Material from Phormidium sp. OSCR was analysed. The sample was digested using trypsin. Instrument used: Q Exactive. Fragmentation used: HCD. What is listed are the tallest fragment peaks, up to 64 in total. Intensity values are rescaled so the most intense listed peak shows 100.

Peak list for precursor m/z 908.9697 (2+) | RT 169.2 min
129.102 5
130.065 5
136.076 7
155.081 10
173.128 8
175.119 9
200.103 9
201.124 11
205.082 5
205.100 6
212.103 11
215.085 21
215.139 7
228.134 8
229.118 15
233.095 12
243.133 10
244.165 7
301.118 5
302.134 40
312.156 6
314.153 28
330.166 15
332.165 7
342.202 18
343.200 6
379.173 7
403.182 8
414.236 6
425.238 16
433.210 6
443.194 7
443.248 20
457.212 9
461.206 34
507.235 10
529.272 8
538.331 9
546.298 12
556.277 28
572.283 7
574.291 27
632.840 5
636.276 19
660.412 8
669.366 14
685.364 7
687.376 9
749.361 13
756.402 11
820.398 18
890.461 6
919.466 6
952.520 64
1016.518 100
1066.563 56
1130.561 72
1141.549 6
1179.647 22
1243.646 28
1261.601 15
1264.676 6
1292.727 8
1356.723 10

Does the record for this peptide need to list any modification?
Yes, it is modified: oxidation on M15.

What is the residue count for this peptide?
Its length is 16 residues.

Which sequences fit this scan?
MTVELINPVAIEQGM[Oxidation]R
ID confidence: secure, 99%

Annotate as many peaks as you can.
175.119 [y(1) +R], 379.173 [y(3) +GM[Oxidation]], 507.235 [y(4) +Q], 636.276 [y(5) +E], 749.361 [y(6) +I], 820.398 [y(7) +A], 919.466 [y(8) +V], 1016.518 [y(9) +P], 1130.561 [y(10) +N], 1243.646 [y(11) +I], 1356.723 [y(12) +L], 233.095 [b(2) +MT], 332.165 [b(3) +V], 461.206 [b(4) +E], 574.291 [b(5) +L], 687.376 [b(6) +I], 685.364 [y(6)-CH4SO], 756.402 [y(7)-CH4SO], 952.520 [y(9)-CH4SO], 1066.563 [y(10)-CH4SO], 1179.647 [y(11)-CH4SO], 1292.727 [y(12)-CH4SO], 215.085 [b(2)-H2O], 314.153 [b(3)-H2O], 443.194 [b(4)-H2O], 556.277 [b(5)-H2O], 669.366 [b(6)-H2O], 205.100 [a(2)], 433.210 [a(4)], 546.298 [a(5)], 173.128 [int TV-CO], 201.124 [int TV], 212.103 [int NP], 215.139 [int EL-CO], 228.134 [int IN], 229.118 [int VE], 243.133 [int EL], 312.156 [int TVE-H2O], 330.166 [int TVE], 342.202 [int VEL], 443.248 [int TVEL]

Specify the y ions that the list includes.
y1, y3, y4, y5, y6, y7, y8, y9, y10, y11 and y12.

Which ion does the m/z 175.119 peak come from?
mz=175.119; ion=y(1); description=the last residue (R), charge 1+

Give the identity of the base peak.
Peak at m/z 1016.518, assigned y(9): the last 9 residues (PVAIEQGMR), charge 1+.